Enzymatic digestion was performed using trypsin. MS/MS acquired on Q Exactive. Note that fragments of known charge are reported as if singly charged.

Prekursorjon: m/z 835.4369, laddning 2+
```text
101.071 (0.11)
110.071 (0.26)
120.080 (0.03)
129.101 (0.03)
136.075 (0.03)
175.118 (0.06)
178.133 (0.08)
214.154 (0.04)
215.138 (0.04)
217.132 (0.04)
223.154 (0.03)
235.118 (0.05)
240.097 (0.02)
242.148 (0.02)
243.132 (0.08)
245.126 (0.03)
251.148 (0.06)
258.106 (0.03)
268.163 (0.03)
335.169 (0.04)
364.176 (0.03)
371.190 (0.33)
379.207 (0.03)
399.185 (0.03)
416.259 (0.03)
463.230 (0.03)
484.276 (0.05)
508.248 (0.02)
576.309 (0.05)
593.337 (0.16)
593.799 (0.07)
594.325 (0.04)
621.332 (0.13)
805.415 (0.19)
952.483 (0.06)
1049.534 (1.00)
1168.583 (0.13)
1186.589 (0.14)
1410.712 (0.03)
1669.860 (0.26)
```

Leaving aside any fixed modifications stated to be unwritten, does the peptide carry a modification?
None.

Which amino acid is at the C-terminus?
R (arginine).

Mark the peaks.
175.118 -> y1 +R, 416.259 -> y3 +QL, 805.415 -> y6 +PYE, 952.483 -> y7 +F, 1049.534 -> y8 +P, 1186.589 -> y9 +H, 593.799 -> y9^2, 243.132 -> b2 +IE, 371.190 -> b3 +Q, 484.276 -> b4 +L, 621.332 -> b5 +H, 1168.583 -> y9-H2O, 1410.712 -> y11-NH3, 215.138 -> a2, 593.337 -> a5, 1669.860 -> precursor, 214.154 -> internal-QL-CO, 217.132 -> internal-PF-CO, 223.154 -> internal-LH-CO, 235.118 -> internal-HP, 240.097 -> internal-EQ-H2O, 242.148 -> internal-QL, 245.126 -> internal-PF, 251.148 -> internal-LH, 258.106 -> internal-EQ, 379.207 -> internal-QLH, 508.248 -> internal-EQLH, 101.071 -> imm(Q), 110.071 -> imm(H), 120.080 -> imm(F), 136.075 -> imm(Y)

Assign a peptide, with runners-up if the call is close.
IEQLHPFPYEQLR
Confidence in the match: 99%